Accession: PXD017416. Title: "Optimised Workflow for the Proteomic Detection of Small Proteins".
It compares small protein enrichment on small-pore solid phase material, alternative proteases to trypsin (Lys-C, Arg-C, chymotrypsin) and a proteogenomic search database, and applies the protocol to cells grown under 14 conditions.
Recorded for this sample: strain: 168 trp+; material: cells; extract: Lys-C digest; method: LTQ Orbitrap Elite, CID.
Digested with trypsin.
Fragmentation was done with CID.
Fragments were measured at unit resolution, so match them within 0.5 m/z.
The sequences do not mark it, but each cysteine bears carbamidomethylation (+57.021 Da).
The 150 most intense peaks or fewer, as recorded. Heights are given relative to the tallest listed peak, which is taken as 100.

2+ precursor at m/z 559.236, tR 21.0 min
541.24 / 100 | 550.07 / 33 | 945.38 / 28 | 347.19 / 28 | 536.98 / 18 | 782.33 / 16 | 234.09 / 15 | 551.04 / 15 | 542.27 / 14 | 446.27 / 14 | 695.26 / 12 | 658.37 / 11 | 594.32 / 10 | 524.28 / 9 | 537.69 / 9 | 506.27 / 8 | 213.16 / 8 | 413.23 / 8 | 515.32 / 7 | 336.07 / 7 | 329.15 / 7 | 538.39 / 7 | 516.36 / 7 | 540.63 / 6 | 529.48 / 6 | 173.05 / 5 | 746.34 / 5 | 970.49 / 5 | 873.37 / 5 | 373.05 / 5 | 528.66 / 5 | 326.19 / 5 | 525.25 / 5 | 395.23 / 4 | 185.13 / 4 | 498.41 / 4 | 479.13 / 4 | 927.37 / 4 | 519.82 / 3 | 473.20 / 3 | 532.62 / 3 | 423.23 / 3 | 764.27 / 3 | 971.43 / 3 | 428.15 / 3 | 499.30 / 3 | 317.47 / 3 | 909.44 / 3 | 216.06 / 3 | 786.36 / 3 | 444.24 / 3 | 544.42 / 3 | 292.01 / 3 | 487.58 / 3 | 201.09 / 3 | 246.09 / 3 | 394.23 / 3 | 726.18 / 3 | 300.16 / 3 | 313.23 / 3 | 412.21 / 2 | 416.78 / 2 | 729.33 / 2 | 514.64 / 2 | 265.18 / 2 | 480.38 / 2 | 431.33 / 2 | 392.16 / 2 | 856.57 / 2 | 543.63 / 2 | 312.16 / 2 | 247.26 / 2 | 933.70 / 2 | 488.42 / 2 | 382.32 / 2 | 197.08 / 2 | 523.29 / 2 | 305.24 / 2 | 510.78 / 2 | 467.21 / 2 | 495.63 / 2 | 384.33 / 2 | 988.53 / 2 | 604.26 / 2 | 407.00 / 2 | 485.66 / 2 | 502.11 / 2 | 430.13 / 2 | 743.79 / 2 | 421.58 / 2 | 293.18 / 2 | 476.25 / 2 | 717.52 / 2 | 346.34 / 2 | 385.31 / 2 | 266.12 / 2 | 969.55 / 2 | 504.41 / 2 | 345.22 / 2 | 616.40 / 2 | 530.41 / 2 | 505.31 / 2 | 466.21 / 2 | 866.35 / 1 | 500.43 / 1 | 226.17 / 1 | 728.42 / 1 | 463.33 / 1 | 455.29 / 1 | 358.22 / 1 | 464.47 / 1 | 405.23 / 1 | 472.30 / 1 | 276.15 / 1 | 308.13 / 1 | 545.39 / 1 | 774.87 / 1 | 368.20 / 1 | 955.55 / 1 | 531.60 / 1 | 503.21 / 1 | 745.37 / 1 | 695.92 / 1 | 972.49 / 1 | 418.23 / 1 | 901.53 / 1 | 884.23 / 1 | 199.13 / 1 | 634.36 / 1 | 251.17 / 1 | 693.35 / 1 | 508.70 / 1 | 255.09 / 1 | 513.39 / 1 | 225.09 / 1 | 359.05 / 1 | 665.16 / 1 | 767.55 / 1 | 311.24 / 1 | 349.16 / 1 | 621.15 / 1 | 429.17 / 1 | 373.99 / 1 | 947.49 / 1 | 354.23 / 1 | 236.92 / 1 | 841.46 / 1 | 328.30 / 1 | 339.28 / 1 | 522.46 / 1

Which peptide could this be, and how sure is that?
(carb)-EYSTDSSASK
Estimated probability: 90%

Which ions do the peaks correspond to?
m/z 173.05: b1
m/z 216.06: y2-H2O
m/z 234.09: y2
m/z 305.24: y3
m/z 336.07: b2
m/z 392.16: y4
m/z 423.23: b3
m/z 479.13: y5
m/z 506.27: b4-H2O
m/z 524.28: b4
m/z 550.07: p-H2O 2+
m/z 594.32: y6
m/z 695.26: y7
m/z 726.18: b6
m/z 764.27: y8-H2O
m/z 782.33: y8
m/z 927.37: y9-H2O
m/z 945.38: y9

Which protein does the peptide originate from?
Foldase protein PrsA (prsA, P24327), residues 169 to 178.

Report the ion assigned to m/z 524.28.
It is b4 at m/z 524.28: the first 4 residues (EYST), charge 1+.

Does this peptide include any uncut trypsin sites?
No, none.